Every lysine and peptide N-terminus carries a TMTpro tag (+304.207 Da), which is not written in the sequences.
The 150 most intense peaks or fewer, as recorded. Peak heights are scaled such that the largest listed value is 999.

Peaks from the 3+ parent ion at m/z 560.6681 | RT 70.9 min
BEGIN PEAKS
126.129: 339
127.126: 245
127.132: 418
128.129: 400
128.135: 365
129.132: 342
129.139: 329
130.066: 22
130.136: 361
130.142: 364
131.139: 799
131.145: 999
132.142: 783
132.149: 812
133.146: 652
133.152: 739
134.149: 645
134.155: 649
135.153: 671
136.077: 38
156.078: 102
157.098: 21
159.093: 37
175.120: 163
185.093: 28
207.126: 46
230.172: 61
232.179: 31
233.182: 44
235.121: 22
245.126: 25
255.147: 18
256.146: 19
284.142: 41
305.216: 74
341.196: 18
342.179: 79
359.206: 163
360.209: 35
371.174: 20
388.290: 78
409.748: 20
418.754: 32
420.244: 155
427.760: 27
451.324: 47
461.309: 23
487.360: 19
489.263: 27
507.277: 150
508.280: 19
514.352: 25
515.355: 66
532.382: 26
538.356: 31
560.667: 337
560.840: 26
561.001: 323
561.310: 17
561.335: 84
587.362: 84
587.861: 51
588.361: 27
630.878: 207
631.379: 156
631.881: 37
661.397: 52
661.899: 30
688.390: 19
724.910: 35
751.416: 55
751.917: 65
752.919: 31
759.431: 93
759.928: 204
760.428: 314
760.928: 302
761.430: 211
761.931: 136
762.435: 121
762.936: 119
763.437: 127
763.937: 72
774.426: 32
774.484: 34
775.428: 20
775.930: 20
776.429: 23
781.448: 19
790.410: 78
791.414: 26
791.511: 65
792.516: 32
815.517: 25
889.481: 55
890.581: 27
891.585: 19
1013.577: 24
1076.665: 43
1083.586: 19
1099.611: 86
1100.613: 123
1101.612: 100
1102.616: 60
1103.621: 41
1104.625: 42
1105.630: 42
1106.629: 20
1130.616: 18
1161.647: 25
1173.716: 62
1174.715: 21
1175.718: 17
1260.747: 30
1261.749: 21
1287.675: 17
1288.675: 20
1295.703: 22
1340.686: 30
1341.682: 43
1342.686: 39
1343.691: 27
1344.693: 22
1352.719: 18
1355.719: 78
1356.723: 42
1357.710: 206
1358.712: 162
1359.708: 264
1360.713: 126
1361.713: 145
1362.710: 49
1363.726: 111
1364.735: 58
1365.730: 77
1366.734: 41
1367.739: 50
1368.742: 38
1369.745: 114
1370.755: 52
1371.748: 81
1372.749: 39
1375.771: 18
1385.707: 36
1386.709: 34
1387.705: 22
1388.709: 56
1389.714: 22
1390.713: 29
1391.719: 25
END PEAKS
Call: DSPWVKPSR - firm
Mass error: +10.3 ppm
Share of listed intensity explained: 69%
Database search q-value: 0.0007
Protein match: Histone-lysine N-methyltransferase EHMT2 (Ehmt2, Q9Z148)
Position in protein: 402-410
Precursor neutral mass: 1678.982 Da
Stretches of unproven order: P7-S8
Fragment ions: 175.120 y1 | 359.206 y3 | 791.511 y4 | 890.581 y5 | 1076.665 y6 | 1173.716 y7 | 587.362 y7²⁺ | 1260.747 y8 | 630.878 y8²⁺ | 420.244 b1 | 507.277 b2 | 790.410 b4 | 889.481 b5 | 661.397 b6²⁺ | 245.126 y2-NH3 | 341.196 y3-H2O | 342.179 y3-NH3 | 774.484 y4-NH3 | 489.263 b2-H2O | 560.667 p³⁺ | 371.174 int(SPW) | 815.517 int(PWVK) | 159.093 immonium W | 305.216 cleaved tag | 126.129 reporter ion | 127.126 reporter ion | 127.132 reporter ion | 128.129 reporter ion | 128.135 reporter ion | 129.132 reporter ion | 129.139 reporter ion | 130.136 reporter ion | 130.142 reporter ion | 131.139 reporter ion | 131.145 reporter ion | 132.142 reporter ion | 132.149 reporter ion | 133.146 reporter ion | 133.152 reporter ion | 134.149 reporter ion | 134.155 reporter ion | 135.153 reporter ion | 360.209 y3 iso1 | 508.280 b2 iso1 | 561.001 p³⁺ iso1 | 561.335 p³⁺ iso2 | 587.861 y7²⁺ iso1 | 588.361 y7²⁺ iso2 | 631.379 y8²⁺ iso1 | 631.881 y8²⁺ iso2 | 661.899 b6²⁺ iso1 | 791.414 b4 iso1 | 792.516 y4 iso1 | 891.585 y5 iso1 | 1174.715 y7 iso1 | 1175.718 y7 iso2 | 1261.749 y8 iso1

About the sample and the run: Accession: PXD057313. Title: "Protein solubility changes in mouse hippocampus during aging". The biological material was derived from Mus musculus. Recorded for this sample: run type: fraction series; material: hippocampus; fraction: 8. Cleavage enzyme: trypsin. Mass spectrometer Orbitrap Exploris 480, fragmentation HCD.